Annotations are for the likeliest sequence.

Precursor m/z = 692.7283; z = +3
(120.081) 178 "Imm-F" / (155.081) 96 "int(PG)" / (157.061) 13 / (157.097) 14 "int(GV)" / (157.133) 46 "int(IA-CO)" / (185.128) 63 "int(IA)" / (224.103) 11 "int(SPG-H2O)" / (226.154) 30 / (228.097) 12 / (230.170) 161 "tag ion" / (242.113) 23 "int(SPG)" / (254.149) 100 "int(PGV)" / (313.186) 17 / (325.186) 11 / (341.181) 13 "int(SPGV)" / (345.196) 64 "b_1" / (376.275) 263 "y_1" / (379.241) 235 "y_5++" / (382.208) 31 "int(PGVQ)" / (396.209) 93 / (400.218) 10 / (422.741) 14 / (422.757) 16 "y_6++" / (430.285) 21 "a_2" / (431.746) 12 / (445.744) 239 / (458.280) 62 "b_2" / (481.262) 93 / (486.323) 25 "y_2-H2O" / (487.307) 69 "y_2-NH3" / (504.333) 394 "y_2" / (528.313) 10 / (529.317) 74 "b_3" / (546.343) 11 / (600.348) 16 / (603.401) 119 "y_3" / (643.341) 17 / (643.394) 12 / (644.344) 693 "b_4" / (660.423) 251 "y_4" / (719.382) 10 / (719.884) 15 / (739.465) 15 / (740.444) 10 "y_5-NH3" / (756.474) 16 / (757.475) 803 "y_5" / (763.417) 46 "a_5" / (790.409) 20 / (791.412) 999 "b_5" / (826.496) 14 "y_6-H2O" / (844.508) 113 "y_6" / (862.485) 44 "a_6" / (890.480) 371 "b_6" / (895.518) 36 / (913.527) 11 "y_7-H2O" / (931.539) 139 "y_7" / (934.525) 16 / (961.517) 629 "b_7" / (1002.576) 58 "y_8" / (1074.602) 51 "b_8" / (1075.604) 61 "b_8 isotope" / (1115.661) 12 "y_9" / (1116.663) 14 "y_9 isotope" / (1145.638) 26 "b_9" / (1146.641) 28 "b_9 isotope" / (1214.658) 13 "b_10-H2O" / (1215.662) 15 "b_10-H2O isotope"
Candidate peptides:
1. [TMT6plex]-DIADFVALASSPGVQK[TMT6plex] (confidence 99%)
Precursor error: -1.8 ppm
Explained intensity: 90%
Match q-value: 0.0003
Source protein: Enoyl-CoA delta isomerase 1, mitochondrial (Dmel\CG4594, Q9VL67)
Location: 250-265
Protein's organism: Drosophila melanogaster
Order not shown by the fragments: none

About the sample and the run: The sample was obtained from Drosophila melanogaster. The study asks how the skeletal muscle proteome of Drosophila changes with age, as part of work on the ubiquitin-conjugating enzyme UBE2D/eff in proteostasis. Thoraces from young (1-week) and old (8-week) male w1118 flies (5 biological replicates each) were TMT-labelled, pooled and fractionated, so every run holds all samples. Enzymatic digestion was performed using trypsin. Instrument: Orbitrap Fusion (fragmentation by HCD).